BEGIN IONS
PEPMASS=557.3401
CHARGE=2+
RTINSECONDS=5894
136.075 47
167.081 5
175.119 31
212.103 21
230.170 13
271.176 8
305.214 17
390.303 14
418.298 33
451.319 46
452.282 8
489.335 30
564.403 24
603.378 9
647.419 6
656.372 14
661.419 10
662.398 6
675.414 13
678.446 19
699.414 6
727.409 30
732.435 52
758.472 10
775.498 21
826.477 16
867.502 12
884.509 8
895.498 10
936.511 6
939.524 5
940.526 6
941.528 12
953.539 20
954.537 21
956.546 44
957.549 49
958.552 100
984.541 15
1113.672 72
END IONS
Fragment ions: y(1) 175.119 | y(6) 662.398 | b(1) 452.282 | b(3) 656.372 | b(4) 727.409 | b(5) 826.477 | y(2)-NH3 271.176 | a(4) 699.414 | parent 1113.672 | cleaved tag 305.214
Match: [+304.2071]-FFGAVLR [good]
Molecular formula: C48[13C]7H85N11[15N]2O11
Bonds covered: 5 of 6
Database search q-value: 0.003
Species: Mus musculus
Order not shown by the fragments: F2-G3

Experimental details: The material is from Mus musculus. Sample details: material: chondrocytes; extract: total protein (unenriched); fraction: 12. Digest: trypsin. The instrument used was Orbitrap Fusion Lumos.